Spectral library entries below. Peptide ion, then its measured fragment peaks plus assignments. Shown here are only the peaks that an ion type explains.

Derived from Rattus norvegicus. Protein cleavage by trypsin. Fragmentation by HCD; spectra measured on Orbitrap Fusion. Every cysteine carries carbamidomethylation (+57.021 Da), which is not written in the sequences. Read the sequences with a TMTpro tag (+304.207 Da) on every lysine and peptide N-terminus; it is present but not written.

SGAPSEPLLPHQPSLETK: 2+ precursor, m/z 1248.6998
207.1248 , 3 "int PH-CO"
235.1190 , 36 "int PH"
266.1245 , 4 "int HQ"
296.1240 , 8 "int PSE-H2O"
305.2143 , 11 "whole tag"
314.1349 , 6 "int PSE"
363.1774 , 17 "int PHQ"
392.2462 , 25 "b1"
427.2180 , 4 "int SEPL"
449.2680 , 30 "b2"
451.3192 , 26 "y1"
492.3102 , 38 "a3"
520.3051 , 100 "b3"
552.3675 , 35 "y2"
663.3984 , 4 "y3-H2O"
670.8790 , 5 "y9(2+)"
681.4112 , 14 "y3"
704.3903 , 10 "b5"
794.4953 , 6 "y4"
805.4373 , 18 "a6"
815.4218 , 7 "b6-H2O"
833.4323 , 54 "b6"
881.5253 , 4 "y5"
930.4841 , 11 "b7"
960.5686 , 8 "y6-H2O"
978.5787 , 74 "y6"
1015.5715 , 11 "y16-H2O(2+)"
1043.5684 , 25 "b8"
1089.6118 , 9 "y7-NH3"
1128.6564 , 8 "a9"
1156.6527 , 16 "b9"
1322.7389 , 4 "y9-H2O"
1340.7488 , 23 "y9"
1518.8186 , 5 "b12"
1663.9720 , 4 "y12"
Confidence: 99%

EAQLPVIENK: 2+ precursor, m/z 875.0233
169.1334 , 4 "int PV-CO"
197.1284 , 6 "int PV"
200.1030 , 3 "int AQ"
243.1340 , 2 "int IE"
305.2142 , 21 "whole tag"
310.2122 , 5 "int LPV"
406.2620 , 12 "a1"
434.2568 , 51 "b1"
439.2550 , 4 "int PVIE"
451.3198 , 22 "y1"
477.2997 , 5 "a2"
505.2939 , 34 "b2"
548.3361 , 3 "y2-NH3"
553.2986 , 2 "int PVIEN"
565.3629 , 23 "y2"
605.3577 , 18 "a3"
633.3525 , 100 "b3"
676.3943 , 4 "y3-H2O"
694.4052 , 24 "y3"
718.4418 , 18 "a4"
746.4365 , 55 "b4"
790.4629 , 2 "y4-NH3"
807.4894 , 16 "y4"
843.4869 , 5 "b5"
906.5572 , 2 "y5"
914.5627 , 4 "a6"
942.5575 , 10 "b6"
985.6013 , 3 "y6-H2O"
986.5827 , 4 "y6-NH3"
1003.6104 , 35 "y6"
1055.6404 , 4 "b7"
1116.6943 , 4 "y7"
1184.6810 , 3 "b8"
Confidence: 99%

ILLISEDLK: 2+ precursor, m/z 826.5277
199.1805 , 2 "int LL-CO"
201.1234 , 1 "int IS"
227.1753 , 4 "int LL"
305.2140 , 37 "whole tag"
332.1085 , 4 "int SED"
340.2592 , 1 "int LLI"
390.3030 , 52 "a1"
418.2979 , 100 "b1"
445.1927 , 3 "int ISED"
451.3194 , 40 "y1"
503.3873 , 5 "a2"
531.3821 , 77 "b2"
564.4036 , 42 "y2"
616.4713 , 8 "a3"
644.4660 , 62 "b3"
679.4305 , 13 "y3"
729.5554 , 4 "a4"
757.5502 , 23 "b4"
790.4615 , 1 "y4-H2O"
808.4730 , 6 "y4"
844.5822 , 6 "b5"
877.4951 , 2 "y5-H2O"
895.5049 , 22 "y5"
955.6147 , 3 "b6-H2O"
973.6241 , 3 "b6"
1008.5891 , 11 "y6"
1088.6512 , 15 "b7"
1121.6726 , 6 "y7"
1201.7349 , 3 "b8"
1234.7562 , 6 "y8"
Confidence: 99%

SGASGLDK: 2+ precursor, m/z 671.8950
305.2142 , 43 "whole tag"
364.2511 , 13 "a1"
392.2459 , 25 "b1"
449.2676 , 21 "b2"
451.3199 , 100 "y1"
492.3106 , 11 "a3"
520.3052 , 26 "b3"
566.3464 , 26 "y2"
579.3426 , 7 "a4"
607.3367 , 17 "b4"
646.3481 , 4 "b5-H2O"
664.3585 , 22 "b5"
679.4321 , 8 "y3"
736.4523 , 19 "y4"
749.4466 , 12 "a6"
777.4427 , 18 "b6"
823.4860 , 15 "y5"
874.4582 , 4 "b7-H2O"
892.4692 , 43 "b7"
894.5223 , 5 "y6"
951.5441 , 11 "y7"
Confidence: 99%

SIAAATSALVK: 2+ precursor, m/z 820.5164
305.2143 , 28 "whole tag"
364.2513 , 10 "a1"
392.2461 , 77 "b1"
451.3197 , 100 "y1"
477.3353 , 16 "a2"
487.3193 , 10 "b2-H2O"
505.3303 , 47 "b2"
548.3723 , 8 "a3"
550.3882 , 40 "y2"
576.3674 , 67 "b3"
619.4096 , 5 "a4"
647.4046 , 61 "b4"
663.4720 , 21 "y3"
690.4460 , 4 "a5"
700.4313 , 13 "b5-H2O"
718.4417 , 41 "b5"
734.5092 , 13 "y4"
801.4785 , 6 "b6-H2O"
888.5106 , 17 "b7-H2O"
906.5208 , 14 "b7"
922.5899 , 12 "y6"
959.5483 , 31 "b8-H2O"
977.5579 , 18 "b8"
993.6285 , 8 "y7"
1064.6648 , 6 "y8"
1090.6422 , 21 "b9"
1135.6987 , 5 "y9"
1189.7148 , 8 "b10"
Confidence: 99%

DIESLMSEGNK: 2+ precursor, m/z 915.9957
305.2143 , 43 "whole tag"
420.2412 , 100 "b1"
451.3199 , 81 "y1"
533.3248 , 27 "b2"
565.3632 , 8 "y2"
622.3840 , 23 "y3"
634.3721 , 7 "a3"
662.3672 , 39 "b3"
721.4048 , 7 "a4"
731.3893 , 12 "b4-H2O"
749.3987 , 27 "b4"
751.4256 , 16 "y4"
834.4874 , 14 "a5"
838.4597 , 22 "y5"
844.4738 , 30 "b5-H2O"
862.4841 , 23 "b5"
993.5234 , 12 "b6"
1062.5460 , 6 "b7-H2O"
1080.5602 , 7 "b7"
1169.6115 , 11 "y8"
1298.6470 , 6 "y9"
Confidence: 99%